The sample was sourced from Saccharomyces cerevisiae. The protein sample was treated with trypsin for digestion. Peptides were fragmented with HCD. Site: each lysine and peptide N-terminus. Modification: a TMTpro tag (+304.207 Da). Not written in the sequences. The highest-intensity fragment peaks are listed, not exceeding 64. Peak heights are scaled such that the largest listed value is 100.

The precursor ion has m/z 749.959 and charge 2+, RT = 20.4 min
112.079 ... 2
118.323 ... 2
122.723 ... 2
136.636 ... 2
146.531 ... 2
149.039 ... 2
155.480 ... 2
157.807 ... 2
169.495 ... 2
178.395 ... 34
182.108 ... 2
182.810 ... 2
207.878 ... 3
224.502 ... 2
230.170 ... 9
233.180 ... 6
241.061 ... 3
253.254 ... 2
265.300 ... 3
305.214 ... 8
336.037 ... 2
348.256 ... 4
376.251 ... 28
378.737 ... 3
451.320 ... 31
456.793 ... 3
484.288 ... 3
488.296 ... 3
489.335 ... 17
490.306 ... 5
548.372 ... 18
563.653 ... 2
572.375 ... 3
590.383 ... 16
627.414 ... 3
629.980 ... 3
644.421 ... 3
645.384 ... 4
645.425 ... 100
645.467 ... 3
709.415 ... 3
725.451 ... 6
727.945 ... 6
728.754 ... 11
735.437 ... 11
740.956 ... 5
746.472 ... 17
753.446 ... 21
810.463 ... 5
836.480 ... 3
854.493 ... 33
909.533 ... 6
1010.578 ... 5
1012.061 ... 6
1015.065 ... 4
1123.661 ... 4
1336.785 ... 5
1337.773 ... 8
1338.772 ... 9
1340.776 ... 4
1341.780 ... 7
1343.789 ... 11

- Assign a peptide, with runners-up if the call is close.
  ALTYTPPK
Certainty: 0.99

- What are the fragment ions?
  305.214 -> whole tag | 348.256 -> a1 | 376.251 -> b1 | 451.320 -> y1 | 489.335 -> b2 | 548.372 -> y2 | 572.375 -> b3-H2O | 590.383 -> b3 | 627.414 -> y3-H2O | 645.425 -> y3 | 725.451 -> a4 | 735.437 -> b4-H2O | 740.956 -> prec-H2O^2 | 746.472 -> y4 | 753.446 -> b4 | 836.480 -> b5-H2O | 854.493 -> b5 | 909.533 -> y5 | 1010.578 -> y6 | 1123.661 -> y7

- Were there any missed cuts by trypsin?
  It has none.

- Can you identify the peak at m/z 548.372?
  Peak at m/z 548.372, assigned y2: the last 2 residues (PK), charge 1+.